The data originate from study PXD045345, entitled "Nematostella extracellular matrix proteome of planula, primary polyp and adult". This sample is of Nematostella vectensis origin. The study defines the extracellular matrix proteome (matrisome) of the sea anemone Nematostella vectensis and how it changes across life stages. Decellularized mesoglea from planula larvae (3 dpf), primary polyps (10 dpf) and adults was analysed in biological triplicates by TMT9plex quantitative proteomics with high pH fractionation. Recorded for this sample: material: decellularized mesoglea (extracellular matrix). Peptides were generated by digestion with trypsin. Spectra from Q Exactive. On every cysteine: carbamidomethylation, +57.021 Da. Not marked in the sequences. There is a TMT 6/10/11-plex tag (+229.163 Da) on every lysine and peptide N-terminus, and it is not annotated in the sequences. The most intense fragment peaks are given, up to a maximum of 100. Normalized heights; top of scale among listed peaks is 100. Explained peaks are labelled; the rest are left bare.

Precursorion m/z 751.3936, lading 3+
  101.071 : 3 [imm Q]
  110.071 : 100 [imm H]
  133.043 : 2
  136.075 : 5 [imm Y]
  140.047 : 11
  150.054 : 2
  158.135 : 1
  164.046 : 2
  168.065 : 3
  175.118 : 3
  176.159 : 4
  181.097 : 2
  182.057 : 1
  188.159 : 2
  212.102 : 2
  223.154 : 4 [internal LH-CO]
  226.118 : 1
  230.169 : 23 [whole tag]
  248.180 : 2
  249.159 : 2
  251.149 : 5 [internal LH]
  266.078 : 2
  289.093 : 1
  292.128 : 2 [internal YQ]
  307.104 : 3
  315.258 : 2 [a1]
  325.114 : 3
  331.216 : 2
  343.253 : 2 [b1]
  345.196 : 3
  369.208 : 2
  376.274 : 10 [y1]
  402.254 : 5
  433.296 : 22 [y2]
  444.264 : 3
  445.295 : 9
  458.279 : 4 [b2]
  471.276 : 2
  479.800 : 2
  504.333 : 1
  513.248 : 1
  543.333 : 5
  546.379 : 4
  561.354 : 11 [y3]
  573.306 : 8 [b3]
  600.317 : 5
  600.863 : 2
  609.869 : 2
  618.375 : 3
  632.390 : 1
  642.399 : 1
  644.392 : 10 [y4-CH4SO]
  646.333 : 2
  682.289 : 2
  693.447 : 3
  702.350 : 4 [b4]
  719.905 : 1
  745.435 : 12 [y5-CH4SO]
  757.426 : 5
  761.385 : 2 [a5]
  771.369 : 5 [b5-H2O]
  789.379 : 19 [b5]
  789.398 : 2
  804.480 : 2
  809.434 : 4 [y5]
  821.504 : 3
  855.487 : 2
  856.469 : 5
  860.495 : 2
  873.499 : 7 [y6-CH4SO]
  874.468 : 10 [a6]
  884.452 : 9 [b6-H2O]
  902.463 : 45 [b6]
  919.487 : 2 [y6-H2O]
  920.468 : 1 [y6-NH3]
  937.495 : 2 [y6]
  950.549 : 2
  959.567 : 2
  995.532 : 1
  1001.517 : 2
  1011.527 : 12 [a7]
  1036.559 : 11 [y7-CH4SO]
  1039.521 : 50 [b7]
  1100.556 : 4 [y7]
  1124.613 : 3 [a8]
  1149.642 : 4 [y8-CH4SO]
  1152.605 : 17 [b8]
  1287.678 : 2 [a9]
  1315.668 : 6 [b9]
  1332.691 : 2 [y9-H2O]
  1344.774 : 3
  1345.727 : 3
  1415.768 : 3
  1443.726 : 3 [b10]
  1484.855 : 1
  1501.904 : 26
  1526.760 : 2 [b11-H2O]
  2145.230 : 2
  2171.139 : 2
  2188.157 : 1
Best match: IDDESLHLYQTM(ox)QGK (99%)
PTMs: oxidation on M12 | Backbone bonds with an ion: 13 of 14 | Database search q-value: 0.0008 | Neutral mass: 2251.159 Da | Order not shown by the fragments: T11-M12